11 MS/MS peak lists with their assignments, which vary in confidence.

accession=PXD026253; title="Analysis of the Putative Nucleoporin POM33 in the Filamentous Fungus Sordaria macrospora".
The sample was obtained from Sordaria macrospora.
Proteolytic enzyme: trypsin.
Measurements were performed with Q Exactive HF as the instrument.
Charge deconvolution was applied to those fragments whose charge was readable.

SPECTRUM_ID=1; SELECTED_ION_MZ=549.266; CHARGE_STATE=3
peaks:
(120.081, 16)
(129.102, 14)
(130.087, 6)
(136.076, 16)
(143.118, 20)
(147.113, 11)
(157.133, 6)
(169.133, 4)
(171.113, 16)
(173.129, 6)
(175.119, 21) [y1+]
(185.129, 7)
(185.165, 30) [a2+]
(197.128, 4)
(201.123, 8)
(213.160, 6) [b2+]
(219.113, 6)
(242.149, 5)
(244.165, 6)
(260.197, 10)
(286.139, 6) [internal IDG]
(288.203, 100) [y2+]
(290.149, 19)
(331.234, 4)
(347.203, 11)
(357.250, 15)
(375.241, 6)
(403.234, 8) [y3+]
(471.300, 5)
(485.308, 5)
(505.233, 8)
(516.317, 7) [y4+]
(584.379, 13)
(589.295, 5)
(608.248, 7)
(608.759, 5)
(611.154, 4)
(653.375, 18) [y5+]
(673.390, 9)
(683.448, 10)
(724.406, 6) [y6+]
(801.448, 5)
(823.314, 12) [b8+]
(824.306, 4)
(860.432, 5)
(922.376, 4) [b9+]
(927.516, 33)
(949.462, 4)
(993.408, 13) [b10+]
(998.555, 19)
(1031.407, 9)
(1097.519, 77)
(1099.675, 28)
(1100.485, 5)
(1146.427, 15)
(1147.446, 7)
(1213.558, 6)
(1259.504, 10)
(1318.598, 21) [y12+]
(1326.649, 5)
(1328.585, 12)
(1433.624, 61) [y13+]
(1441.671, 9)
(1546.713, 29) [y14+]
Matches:
#1 VIDGDDADVAHIDIR, carrying a sodium ion in place of a proton (+21.982 Da) at an undetermined site	0.90
From protein: Major facilitator superfamily (MFS) profile domain-containing protein (SMACR_08038, A0A8S8ZRH2); Observed mass: 1644.776 Da

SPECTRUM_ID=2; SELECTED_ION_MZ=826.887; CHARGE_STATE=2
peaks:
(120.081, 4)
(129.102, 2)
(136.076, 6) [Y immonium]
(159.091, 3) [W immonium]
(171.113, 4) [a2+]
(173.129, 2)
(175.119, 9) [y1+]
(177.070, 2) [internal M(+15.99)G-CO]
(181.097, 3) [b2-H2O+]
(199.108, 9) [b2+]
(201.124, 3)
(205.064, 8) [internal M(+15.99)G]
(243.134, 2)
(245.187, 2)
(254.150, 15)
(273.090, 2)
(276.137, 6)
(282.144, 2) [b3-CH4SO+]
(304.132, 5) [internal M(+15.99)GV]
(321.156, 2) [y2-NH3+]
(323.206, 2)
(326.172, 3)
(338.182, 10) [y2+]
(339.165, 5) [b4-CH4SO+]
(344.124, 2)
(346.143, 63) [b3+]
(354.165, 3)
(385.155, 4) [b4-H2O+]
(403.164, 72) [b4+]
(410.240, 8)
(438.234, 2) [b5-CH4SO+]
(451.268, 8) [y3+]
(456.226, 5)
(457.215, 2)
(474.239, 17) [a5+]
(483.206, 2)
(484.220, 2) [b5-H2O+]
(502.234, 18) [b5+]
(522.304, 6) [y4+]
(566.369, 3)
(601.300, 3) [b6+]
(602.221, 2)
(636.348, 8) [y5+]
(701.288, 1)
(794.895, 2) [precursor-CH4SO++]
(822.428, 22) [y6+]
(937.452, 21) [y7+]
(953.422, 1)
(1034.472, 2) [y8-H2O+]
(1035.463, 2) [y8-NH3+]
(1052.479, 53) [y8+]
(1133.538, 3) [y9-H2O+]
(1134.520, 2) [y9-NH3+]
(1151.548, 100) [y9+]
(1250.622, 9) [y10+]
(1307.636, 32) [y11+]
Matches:
#1 (+27.99)-GLM(+15.99)GVVDDWNALYR	0.90
From protein: S-adenosyl-L-methionine-dependent methyltransferase (SMACR_10536, A0A8S8ZBB9); Observed mass: 1651.759 Da

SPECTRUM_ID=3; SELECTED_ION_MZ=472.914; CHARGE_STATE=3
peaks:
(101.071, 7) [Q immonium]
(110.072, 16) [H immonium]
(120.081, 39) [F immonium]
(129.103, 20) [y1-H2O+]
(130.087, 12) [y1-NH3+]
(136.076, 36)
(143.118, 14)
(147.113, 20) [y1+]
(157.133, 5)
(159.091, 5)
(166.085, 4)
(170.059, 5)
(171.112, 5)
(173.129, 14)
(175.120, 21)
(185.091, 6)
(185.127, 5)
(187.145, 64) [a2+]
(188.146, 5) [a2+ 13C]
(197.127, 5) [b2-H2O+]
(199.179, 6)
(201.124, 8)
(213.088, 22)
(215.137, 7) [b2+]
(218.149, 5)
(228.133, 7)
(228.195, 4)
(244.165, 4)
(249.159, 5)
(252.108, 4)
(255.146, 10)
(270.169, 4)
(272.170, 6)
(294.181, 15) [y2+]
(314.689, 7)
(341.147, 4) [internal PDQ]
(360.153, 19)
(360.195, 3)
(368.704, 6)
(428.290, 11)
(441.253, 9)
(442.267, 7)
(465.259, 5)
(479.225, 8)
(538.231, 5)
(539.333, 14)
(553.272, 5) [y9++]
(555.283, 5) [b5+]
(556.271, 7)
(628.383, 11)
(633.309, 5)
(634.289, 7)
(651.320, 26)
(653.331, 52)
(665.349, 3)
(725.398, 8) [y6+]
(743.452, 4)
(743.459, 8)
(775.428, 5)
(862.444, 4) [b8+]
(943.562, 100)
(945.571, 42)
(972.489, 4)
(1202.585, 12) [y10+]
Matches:
#1 TIPDQHGIFNFK	0.90
From protein: Dolichyl-diphosphooligosaccharide--protein glycosyltransferase subunit WBP1 (SMACR_01348, A0A8S8ZQY6); Observed mass: 1415.720 Da; Termini: one end was not made by the enzyme

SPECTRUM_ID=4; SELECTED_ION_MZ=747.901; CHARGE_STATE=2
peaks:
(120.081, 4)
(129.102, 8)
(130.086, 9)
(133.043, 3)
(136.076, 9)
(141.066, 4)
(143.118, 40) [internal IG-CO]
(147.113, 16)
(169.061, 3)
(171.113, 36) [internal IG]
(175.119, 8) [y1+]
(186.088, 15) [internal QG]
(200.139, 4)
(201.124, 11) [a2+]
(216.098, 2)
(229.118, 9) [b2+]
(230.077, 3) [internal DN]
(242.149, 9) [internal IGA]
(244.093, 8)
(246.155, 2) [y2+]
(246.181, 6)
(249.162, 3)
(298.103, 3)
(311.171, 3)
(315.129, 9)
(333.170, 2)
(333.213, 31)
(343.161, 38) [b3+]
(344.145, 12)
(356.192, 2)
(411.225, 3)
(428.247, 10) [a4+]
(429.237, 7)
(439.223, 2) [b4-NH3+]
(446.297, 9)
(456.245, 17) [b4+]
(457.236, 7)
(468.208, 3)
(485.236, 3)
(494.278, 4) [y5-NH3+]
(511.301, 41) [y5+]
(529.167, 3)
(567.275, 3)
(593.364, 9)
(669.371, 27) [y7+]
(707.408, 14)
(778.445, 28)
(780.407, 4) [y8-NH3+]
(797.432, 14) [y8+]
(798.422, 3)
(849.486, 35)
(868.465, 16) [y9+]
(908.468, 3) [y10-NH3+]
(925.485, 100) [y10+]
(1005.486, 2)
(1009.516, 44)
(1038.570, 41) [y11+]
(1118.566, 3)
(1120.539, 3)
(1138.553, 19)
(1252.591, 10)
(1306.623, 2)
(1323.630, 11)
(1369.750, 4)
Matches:
#1 IDNLIGAQGTPPAAR picked at isotope +1	0.50
#2 IDN(+0.98)LIGAQGTPPAAR	0.35
Either deamidation, or the instrument picked a heavier isotope.
From protein: Nucleoporin POM33 (SMACR_00774, A0A8S8ZVA8); Observed mass: 1493.787 Da (M+1 peak)

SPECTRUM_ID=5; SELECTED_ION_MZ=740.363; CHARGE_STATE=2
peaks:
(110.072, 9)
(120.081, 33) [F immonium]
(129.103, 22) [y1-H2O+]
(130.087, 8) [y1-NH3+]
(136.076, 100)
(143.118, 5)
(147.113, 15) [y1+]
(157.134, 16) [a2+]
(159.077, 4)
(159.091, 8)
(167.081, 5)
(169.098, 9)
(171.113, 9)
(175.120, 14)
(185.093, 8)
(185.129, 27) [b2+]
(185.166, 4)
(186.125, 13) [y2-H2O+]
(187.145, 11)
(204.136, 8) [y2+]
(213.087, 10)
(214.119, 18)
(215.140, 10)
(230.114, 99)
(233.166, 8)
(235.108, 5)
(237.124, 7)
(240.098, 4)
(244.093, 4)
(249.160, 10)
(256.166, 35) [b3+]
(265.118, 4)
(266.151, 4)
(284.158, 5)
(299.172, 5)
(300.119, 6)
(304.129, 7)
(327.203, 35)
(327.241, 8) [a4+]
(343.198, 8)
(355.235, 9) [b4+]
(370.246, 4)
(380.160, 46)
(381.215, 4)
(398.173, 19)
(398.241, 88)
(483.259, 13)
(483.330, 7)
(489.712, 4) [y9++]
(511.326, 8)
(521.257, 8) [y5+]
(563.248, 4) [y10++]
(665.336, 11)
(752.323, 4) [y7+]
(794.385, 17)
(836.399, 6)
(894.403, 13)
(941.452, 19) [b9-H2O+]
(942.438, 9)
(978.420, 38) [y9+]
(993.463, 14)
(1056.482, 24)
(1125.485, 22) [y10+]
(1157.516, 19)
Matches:
#1 AIAVFPEC(+57.02)ATTN(+0.98)GK	0.95
From protein: Phospholipid/glycerol acyltransferase domain-containing protein (SMACR_02749, A0A8S8ZI19); Observed mass: 1478.711 Da

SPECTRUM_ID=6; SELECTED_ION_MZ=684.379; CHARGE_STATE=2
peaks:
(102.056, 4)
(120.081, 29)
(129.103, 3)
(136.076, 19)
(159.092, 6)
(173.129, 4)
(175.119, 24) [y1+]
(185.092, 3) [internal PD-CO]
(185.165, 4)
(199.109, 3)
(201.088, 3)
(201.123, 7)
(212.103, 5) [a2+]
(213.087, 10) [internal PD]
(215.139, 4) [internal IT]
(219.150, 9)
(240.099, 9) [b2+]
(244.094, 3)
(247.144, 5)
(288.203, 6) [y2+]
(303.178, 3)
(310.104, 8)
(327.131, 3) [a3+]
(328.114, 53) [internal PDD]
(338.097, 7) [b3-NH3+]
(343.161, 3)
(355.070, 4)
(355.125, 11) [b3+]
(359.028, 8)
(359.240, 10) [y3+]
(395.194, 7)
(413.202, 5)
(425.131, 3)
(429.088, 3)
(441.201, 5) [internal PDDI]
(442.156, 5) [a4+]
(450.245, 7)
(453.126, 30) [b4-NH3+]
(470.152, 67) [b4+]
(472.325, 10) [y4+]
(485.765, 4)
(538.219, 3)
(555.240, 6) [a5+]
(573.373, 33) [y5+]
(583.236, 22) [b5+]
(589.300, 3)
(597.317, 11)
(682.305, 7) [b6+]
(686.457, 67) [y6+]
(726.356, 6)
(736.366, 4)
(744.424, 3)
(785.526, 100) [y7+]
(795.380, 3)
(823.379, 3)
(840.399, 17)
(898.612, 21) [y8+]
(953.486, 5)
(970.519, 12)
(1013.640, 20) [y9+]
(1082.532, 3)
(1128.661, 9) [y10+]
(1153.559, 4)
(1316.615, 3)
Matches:
#1 (+27.99)-NPDDIVITLAIR	0.85
From protein: 3-ketoacyl-CoA thiolase (SMACR_07268, A0A8S8ZS70); Observed mass: 1366.743 Da

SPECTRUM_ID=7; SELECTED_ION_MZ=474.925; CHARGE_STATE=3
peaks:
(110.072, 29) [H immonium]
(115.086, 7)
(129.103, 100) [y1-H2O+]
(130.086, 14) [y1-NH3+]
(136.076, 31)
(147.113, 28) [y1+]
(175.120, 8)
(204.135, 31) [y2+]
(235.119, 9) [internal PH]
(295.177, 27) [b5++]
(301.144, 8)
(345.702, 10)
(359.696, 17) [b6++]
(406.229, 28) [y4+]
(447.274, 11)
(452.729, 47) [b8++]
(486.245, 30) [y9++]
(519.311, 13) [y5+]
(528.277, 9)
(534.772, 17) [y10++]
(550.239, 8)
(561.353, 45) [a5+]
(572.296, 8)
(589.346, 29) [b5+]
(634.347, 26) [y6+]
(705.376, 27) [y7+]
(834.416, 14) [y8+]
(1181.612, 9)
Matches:
#1 (+27.99)-VVKPHEADLTTGK	0.90
From protein: Amino acid permease/ SLC12A domain-containing protein (SMACR_09625, A0A8S8ZFP5); Observed mass: 1421.753 Da

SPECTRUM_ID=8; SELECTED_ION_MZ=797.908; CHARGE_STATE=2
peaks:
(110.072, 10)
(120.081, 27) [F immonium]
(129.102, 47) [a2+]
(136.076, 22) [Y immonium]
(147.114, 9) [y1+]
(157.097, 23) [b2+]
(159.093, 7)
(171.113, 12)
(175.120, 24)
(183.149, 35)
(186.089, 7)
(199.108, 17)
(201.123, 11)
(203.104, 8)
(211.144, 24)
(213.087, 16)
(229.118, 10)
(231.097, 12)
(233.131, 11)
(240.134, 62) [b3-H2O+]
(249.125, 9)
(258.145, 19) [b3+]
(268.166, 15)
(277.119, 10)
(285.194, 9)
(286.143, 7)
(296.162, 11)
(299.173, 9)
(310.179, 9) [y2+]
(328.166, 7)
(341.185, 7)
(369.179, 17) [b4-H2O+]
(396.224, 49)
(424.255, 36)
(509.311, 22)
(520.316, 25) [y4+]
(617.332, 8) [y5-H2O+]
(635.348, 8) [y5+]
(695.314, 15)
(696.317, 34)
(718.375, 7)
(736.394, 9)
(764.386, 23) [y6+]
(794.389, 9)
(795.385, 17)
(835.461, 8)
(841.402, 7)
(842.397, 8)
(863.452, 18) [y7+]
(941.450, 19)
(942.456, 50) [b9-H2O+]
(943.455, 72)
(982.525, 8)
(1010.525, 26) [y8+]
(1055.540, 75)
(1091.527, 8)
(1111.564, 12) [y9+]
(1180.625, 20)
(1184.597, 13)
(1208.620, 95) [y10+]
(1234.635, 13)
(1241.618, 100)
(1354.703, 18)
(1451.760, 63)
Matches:
#1 GVTEPTFVES(+27.99)PLYK	0.90
From protein: Malate dehydrogenase (SMACR_08400, A0A8S8ZBS2); Observed mass: 1593.801 Da

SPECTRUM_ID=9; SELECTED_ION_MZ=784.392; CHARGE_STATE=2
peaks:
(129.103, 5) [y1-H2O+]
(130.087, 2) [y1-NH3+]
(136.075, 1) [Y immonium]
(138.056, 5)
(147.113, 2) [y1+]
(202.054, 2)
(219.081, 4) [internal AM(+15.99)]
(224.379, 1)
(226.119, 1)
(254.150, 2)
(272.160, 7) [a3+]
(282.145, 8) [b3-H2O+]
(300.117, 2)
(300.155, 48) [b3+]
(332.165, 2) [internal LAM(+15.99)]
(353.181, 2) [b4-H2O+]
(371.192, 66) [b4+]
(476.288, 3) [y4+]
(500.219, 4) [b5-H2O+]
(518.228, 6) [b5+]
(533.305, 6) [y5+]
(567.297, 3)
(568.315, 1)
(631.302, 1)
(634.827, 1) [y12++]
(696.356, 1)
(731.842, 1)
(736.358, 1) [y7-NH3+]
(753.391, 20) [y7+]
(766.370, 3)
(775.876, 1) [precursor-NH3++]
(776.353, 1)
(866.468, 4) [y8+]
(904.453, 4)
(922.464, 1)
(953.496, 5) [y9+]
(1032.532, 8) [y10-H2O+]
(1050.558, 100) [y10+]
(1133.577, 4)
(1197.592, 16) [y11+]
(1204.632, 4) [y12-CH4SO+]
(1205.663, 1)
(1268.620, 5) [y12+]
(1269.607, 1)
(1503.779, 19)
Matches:
#1 (+27.99)-GTLAM(+15.99)PSIGYGSNKK	0.85
#2 GT(+27.99)LAM(+15.99)PSIGYGSNKK	0.05
The doubt is over which residue is modified.
From protein: 60S ribosomal protein L32 (SMACR_01898, A0A8S9A0Z9); Observed mass: 1566.769 Da

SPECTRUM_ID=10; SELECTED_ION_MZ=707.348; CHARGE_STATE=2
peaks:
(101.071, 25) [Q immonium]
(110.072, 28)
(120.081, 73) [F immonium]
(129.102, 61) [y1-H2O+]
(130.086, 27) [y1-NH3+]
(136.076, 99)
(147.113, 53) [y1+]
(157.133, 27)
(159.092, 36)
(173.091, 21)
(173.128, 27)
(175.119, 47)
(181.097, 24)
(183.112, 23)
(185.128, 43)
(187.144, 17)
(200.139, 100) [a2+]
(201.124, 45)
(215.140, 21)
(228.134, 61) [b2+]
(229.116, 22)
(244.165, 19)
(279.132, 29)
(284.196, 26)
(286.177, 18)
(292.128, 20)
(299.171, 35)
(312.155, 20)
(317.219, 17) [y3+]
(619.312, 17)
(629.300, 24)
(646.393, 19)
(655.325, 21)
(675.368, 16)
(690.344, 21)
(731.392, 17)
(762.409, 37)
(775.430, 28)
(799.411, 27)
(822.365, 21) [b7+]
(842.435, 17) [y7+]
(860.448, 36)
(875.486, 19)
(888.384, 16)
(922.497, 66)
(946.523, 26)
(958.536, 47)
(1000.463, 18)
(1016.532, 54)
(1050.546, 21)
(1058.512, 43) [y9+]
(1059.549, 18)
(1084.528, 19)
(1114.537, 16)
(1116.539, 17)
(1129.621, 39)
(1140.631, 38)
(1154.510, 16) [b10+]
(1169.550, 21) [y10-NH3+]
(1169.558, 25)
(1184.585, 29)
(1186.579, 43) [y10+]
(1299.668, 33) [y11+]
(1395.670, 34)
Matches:
#1 NIQSELDQFGLK plus a sodium ion in place of a proton (+21.982 Da), site not determined	0.90
From protein: Band 7 domain-containing protein (SMACR_07504, A0A8S8ZGI3); Observed mass: 1412.681 Da

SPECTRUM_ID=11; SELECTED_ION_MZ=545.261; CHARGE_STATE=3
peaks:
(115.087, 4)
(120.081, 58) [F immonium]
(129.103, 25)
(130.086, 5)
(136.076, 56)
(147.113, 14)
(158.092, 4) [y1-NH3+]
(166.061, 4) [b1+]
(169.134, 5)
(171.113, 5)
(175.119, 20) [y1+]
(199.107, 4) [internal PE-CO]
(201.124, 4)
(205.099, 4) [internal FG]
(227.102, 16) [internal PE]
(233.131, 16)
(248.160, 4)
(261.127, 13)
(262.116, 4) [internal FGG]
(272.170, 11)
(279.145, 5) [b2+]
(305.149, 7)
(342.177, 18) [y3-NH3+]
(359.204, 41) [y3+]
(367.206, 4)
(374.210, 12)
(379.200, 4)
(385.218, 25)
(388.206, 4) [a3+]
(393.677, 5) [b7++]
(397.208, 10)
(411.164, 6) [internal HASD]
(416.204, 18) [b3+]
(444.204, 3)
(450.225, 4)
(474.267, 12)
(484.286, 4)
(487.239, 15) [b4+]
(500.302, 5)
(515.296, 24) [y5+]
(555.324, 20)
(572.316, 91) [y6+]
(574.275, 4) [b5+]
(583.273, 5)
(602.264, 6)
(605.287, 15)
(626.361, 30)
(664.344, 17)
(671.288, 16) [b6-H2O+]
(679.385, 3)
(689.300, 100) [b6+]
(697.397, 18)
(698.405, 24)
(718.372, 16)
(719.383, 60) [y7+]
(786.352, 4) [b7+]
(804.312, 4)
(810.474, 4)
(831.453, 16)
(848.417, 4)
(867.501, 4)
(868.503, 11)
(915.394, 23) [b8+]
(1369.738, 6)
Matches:
#1 (+27.99)-HLHASDPEFGGVPSR	0.90
From protein: Amino acid permease/ SLC12A domain-containing protein (SMACR_09625, A0A8S8ZFP5); Observed mass: 1632.761 Da